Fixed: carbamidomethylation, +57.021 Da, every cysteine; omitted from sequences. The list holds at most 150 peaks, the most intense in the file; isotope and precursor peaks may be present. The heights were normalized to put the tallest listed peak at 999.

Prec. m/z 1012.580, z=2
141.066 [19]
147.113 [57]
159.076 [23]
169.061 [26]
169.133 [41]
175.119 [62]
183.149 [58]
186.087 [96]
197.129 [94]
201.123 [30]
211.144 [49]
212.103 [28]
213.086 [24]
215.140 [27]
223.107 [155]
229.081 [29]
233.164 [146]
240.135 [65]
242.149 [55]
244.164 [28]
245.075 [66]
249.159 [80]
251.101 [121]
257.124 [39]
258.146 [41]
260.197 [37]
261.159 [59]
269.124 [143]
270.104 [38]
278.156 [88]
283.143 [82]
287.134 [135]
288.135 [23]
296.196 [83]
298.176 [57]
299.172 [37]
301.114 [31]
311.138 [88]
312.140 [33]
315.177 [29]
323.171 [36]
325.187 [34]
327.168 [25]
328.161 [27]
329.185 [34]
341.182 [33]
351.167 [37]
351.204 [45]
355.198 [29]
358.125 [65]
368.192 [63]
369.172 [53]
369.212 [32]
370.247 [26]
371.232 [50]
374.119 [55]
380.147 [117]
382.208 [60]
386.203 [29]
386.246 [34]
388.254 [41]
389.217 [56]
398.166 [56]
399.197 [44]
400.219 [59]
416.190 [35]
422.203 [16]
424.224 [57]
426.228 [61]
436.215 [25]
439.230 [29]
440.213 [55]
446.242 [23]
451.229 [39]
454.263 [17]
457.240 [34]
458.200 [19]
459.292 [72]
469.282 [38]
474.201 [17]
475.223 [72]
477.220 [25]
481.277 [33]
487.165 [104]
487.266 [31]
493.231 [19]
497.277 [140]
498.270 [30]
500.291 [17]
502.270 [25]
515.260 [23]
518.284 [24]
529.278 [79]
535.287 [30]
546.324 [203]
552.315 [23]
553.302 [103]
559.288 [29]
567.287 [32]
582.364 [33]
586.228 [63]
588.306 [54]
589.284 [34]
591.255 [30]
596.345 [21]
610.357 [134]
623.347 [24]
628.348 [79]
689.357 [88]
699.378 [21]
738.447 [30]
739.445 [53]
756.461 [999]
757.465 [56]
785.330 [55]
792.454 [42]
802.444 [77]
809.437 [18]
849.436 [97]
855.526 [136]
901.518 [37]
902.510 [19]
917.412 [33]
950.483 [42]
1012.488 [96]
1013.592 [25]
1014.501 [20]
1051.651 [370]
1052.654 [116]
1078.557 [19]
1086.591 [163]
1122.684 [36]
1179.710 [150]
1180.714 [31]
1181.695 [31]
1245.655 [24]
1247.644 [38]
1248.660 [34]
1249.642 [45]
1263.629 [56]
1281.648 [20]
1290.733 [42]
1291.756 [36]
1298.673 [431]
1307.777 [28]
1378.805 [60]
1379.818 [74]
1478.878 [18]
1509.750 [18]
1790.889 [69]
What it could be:
1. FIQGTVAQGAPVVPISAQLK (very strong, 99%)
Mods: none | Backbone bonds with an ion: 16 of 19 | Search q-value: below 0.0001 | Protein match: protein-synthesizing GTPase (A0A3Q0KJF0) | Residues: 202-221 | Order not shown by the fragments: F1-I2, P11-V12, P14-I15
Annotation: y(1) 147.113 | a(2) 233.164 | int(GTV-H2O) 240.135 | int(AQG) 257.124 | int(GTV) 258.146 | y(2) 260.197 | b(2) 261.159 | int(QGT-H2O) 269.124 | int(QGT) 287.134 | int(QGT) isotope 288.135 | int(PVV) 296.196 | int(PIS) 298.176 | int(IQG) 299.172 | int(GAPV) 325.187 | int(AQGA) 328.161 | int(PISA) 369.212 | y(3)-H2O 370.247 | y(3)-NH3 371.232 | int(QGTV) 386.203 | y(3) 388.254 | b(3) 389.217 | int(IQGT) 400.219 | b(4) 446.242 | y(4) 459.292 | b(5)-H2O 529.278 | y(5) 546.324 | int(PISAQL) 610.357 | b(6)-H2O 628.348 | b(7)-H2O 699.378 | y(7)-H2O 738.447 | y(15)++ 739.445 | y(7) 756.461 | y(7) isotope 757.465 | y(8) 855.526 | y(10) 1051.651 | y(10) isotope 1052.654 | y(11) 1122.684 | y(12) 1179.710 | y(12) isotope 1180.714 | y(13)-NH3 1290.733 | y(13) 1307.777 | y(14) 1378.805 | y(14) isotope 1379.818

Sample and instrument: Taxon: Schistosoma mansoni. Experimental condition: material: male head; time: adult, 45 days after mouse infection; sex: male. Enzyme: trypsin.